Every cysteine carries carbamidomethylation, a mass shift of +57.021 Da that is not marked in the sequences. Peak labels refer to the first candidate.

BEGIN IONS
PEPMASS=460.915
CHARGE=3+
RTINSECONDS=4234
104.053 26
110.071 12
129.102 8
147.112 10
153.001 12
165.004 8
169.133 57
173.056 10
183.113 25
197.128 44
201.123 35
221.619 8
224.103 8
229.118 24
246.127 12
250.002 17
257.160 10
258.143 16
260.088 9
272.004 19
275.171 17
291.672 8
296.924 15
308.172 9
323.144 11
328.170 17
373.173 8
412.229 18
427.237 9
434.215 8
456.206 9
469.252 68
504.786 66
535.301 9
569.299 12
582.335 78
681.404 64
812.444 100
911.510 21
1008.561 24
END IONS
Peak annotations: [(104.053, "immonium M"), (110.071, "immonium H"), (129.102, "y1-H2O"), (147.112, "y1"), (169.133, "int. PV-CO"), (173.056, "int. DG"), (197.128, "int. PV"), (201.123, "a2"), (229.118, "b2"), (257.160, "y2-H2O"), (258.143, "a3"), (260.088, "int. DGS"), (275.171, "y2"), (291.672, "y5^2"), (308.172, "int. IGH"), (323.144, "int. GHQ"), (328.170, "int. PVM"), (373.173, "b4"), (412.229, "y3"), (427.237, "int. PVMV"), (469.252, "y4"), (504.786, "y9^2"), (582.335, "y5"), (681.404, "y6"), (812.444, "y7"), (911.510, "y8"), (1008.561, "y9")]
Assignment: LDGSPVMVIGHQK
P(correct): 0.99
PTMs: none
Calculated mass: 1379.7231 Da
Bond coverage: 10 of 12
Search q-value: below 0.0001
Neutral mass: 1379.723 Da
Order not fixed by the main ion series: L1-D2, G3-S4

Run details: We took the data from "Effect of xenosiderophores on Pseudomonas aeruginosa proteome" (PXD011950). The sample material stems from Pseudomonas aeruginosa PAO1. Sample conditions: strain: PAO1; material: cell lysate; medium: iron-starvation medium. Proteolysis was carried out with trypsin. Measurements were performed with Q Exactive as the instrument.